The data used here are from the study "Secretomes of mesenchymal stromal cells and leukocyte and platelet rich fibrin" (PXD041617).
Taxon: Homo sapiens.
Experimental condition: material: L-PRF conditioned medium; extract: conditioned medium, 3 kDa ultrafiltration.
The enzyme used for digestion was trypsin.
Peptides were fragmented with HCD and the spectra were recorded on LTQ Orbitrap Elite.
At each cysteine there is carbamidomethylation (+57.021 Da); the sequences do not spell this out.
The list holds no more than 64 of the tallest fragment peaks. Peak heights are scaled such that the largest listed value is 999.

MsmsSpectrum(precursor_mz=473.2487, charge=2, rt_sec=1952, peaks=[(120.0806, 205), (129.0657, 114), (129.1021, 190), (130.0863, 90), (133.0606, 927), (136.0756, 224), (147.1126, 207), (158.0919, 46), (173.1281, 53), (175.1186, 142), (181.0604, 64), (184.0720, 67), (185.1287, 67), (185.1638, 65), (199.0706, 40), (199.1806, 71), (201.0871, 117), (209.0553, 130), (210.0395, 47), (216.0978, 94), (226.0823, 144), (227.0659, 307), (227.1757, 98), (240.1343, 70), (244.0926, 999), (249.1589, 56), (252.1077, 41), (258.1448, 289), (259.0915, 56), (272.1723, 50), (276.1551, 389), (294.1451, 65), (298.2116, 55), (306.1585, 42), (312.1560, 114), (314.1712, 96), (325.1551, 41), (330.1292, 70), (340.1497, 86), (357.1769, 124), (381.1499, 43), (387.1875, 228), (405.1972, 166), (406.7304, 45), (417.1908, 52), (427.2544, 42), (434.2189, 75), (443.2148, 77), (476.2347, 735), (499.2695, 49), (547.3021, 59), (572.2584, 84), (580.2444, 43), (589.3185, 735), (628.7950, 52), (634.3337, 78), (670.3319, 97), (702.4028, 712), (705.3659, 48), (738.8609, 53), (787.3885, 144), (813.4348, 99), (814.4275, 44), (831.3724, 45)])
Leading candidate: DQLLAEEK - 0.99
Modified residues: none | Formula: C40H68N10O16 | Intensity explained: 64% | Backbone bonds with an ion: 6 of 7 | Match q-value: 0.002 | Observed mass: 944.483 Da
Fragment assignments:
m/z 244.0926: b2
m/z 476.2347: y4
m/z 589.3185: y5
m/z 702.4028: y6
m/z 276.1551: y2
m/z 227.0659: b2-17
m/z 258.1448: y2-18
m/z 387.1875: y3-18
m/z 147.1126: y1
m/z 129.1021: y1-18
m/z 405.1972: y3
m/z 226.0823: b2-18
m/z 357.1769: b3
m/z 201.0871: internal-AE
m/z 813.4348: y7-17
m/z 227.1757: internal-LL
m/z 314.1712: internal-LAE
m/z 216.0978: a2
m/z 130.0863: y1-17
m/z 340.1497: b3-17
m/z 443.2148: internal-LAEE
m/z 199.1806: internal-LL-28
m/z 330.1292: internal-AEE
m/z 185.1287: internal-LA
m/z 259.0915: internal-EE
m/z 298.2116: internal-LLA
m/z 406.7304: y7-18^2
m/z 427.2544: internal-LLAE